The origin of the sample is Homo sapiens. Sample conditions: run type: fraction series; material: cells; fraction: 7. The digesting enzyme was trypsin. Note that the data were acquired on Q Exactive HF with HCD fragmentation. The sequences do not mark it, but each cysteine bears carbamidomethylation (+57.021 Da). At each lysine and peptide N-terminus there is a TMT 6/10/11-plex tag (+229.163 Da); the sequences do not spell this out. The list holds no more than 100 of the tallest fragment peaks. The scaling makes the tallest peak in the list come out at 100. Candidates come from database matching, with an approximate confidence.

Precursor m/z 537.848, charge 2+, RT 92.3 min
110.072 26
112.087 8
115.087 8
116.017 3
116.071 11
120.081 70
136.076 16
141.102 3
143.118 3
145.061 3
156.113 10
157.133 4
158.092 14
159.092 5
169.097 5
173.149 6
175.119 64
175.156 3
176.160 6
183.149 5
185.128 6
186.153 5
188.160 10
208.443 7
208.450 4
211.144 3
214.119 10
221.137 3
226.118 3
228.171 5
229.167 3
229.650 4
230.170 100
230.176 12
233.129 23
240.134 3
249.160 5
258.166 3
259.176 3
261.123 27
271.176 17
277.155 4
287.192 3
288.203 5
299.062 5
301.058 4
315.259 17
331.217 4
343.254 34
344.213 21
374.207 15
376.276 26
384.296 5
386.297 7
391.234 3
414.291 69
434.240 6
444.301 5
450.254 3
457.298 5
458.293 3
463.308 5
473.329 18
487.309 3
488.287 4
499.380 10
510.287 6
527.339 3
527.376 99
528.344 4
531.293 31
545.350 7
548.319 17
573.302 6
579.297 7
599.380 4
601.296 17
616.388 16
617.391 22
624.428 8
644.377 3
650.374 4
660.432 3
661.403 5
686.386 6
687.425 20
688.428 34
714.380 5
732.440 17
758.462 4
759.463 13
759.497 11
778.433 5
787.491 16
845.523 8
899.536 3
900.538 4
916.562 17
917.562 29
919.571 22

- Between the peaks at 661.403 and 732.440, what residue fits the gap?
  The gap amounts to 71.037; the matching residue is alanine (A) at residue mass 71.037.

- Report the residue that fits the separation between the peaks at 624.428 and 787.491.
  Spacing 163.063 -> tyrosine (Y), residue mass 163.063.

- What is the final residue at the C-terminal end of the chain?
  The residue is arginine (R).

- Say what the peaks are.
  175.119 y1 +R; 288.203 y2 +L; 548.319 y4 +PY; 661.403 y5 +L; 732.440 y6 +A; 343.254 b1 +L; 414.291 b2 +A; 527.376 b3 +L; 624.428 b4 +P; 787.491 b5 +Y; 158.092 y1-NH3; 271.176 y2-NH3; 434.240 y3-NH3; 531.293 y4-NH3; 644.377 y5-NH3; 315.259 a1; 386.297 a2; 499.380 a3; 759.497 a5; 374.207 int(LPY); 112.087 immonium R-NH3; 136.076 immonium Y; 230.170 intact tag

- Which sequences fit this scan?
  LALPYLR - almost certain, 99%

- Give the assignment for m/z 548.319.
  What appears at m/z 548.319 is y4, namely the last 4 residues (PYLR), charge 1+.

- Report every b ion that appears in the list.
  b1, b2, b3, b4 and b5.